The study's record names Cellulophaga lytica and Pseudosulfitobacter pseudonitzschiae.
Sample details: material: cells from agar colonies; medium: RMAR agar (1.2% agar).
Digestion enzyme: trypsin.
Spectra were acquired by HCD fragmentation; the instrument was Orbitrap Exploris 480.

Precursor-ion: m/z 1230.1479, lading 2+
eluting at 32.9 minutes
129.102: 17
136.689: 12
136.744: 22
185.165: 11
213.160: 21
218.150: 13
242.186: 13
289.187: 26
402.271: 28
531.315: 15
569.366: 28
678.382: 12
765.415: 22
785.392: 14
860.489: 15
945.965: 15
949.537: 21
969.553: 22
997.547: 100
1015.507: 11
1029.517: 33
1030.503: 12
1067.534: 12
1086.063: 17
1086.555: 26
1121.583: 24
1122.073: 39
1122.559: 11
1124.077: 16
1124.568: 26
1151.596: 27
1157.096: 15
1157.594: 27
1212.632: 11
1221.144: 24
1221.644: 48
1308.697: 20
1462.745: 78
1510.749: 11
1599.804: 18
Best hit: IVLKDGSFHPVDSDALSFELAAK
Probability correct: 99%
PTMs: none
Elemental formula: C112H175N27O35
From protein: Elongation factor G (fusA, F0REZ0)
Species: Cellulophaga lytica
Order not shown by the fragments: I1-V2, K4-D5, G6-F8, P10-D12, S13-D14, A15-L16
Interpreted peaks: [(129.102, "y1-H2O"), (185.165, "a2"), (213.160, "b2"), (218.150, "y2"), (242.186, "LK internal"), (289.187, "y3"), (402.271, "y4"), (531.315, "y5"), (569.366, "b5"), (678.382, "y6"), (765.415, "y7"), (860.489, "b8"), (945.965, "y18²⁺"), (949.537, "y9"), (969.553, "a9"), (997.547, "b9"), (1029.517, "b19²⁺"), (1067.534, "y20²⁺"), (1086.063, "b20²⁺"), (1121.583, "b21²⁺"), (1124.077, "y21²⁺"), (1151.596, "y11"), (1157.096, "b22²⁺"), (1157.594, "b22²⁺ M+1"), (1221.144, "prec-H2O²⁺"), (1221.644, "prec-NH3²⁺"), (1308.697, "b12"), (1462.745, "y14"), (1510.749, "b14"), (1599.804, "y15")]